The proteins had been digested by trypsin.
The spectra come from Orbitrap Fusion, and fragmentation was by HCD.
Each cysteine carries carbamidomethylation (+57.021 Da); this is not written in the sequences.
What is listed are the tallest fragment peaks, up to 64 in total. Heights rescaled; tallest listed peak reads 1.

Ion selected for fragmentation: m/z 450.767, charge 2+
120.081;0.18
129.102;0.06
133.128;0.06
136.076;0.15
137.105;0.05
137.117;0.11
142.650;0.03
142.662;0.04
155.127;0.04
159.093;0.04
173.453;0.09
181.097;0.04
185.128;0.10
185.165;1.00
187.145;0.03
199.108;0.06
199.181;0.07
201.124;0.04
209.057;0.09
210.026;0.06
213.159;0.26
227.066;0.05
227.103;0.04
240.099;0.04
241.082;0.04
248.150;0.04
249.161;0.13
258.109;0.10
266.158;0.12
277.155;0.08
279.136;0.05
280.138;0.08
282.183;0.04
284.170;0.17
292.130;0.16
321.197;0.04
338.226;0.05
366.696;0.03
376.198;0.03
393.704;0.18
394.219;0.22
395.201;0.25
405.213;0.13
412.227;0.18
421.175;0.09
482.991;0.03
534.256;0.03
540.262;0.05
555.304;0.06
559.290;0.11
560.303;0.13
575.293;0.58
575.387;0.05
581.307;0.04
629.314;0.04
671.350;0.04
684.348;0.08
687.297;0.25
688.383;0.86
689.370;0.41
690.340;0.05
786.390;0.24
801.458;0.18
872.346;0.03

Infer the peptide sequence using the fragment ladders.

Since the precursor at m/z 450.767 has charge 2+, its neutral mass is 899.519 Da.

Start at 19.018 (water plus a proton) and follow the y series from the C-terminus:
y1 155.127: +136.109 = K(+8.01)
y2 284.170: +129.043 = E
y3 412.227: +128.057 = Q
y4 575.293: +163.066 = Y
y5 688.383: +113.090 = L/I
y6 801.458: +113.075 = L/I
Step from the last y ion to MH+: 99.07 = V

For the matched peptide, VIIYQEK(+8), the calculated mass is 899.521 Da. These steps cannot tell L from I.

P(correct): 99%
Labelled peaks: 136.076 imm. Y, 137.117 y1-H2O, 155.127 y1, 185.165 a2, 213.159 b2, 240.099 QE-H2O internal, 249.161 IY-CO internal, 258.109 QE internal, 266.158 y2-H2O, 277.155 IY internal, 284.170 y2, 292.130 YQ internal, 394.219 y3-H2O, 395.201 y3-NH3, 405.213 IYQ internal, 412.227 y3, 421.175 YQE internal, 534.256 IYQE internal, 575.293 y4, 671.350 y5-NH3, 688.383 y5, 801.458 y6